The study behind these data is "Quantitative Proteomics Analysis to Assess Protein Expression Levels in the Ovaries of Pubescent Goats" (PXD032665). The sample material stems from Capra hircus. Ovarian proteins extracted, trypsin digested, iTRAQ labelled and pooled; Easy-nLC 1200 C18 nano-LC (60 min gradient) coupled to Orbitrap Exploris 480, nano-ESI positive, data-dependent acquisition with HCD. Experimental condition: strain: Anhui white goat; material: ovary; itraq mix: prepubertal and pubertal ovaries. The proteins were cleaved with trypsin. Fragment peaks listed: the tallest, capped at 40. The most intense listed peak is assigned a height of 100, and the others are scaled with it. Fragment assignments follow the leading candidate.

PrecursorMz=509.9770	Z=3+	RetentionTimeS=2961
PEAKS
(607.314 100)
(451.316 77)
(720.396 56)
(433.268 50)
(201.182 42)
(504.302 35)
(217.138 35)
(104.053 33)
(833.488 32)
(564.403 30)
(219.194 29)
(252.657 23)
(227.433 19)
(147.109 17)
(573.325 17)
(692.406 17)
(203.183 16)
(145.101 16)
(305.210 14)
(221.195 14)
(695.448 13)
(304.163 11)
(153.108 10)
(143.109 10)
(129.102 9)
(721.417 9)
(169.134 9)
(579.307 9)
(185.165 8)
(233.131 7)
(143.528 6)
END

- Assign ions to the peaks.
    104.053 immonium M
  305.210 whole tag
  433.268 b1
  451.316 y1
  504.302 b2
  564.403 y2
  607.314 b3
  692.406 a4
  695.448 y3
  720.396 b4
  833.488 b5

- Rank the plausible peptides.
  (itraq8)-QACILMIK(itraq8)
Confidence: near certain
Runners-up: none in contention

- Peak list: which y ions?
  y1, y2 and y3.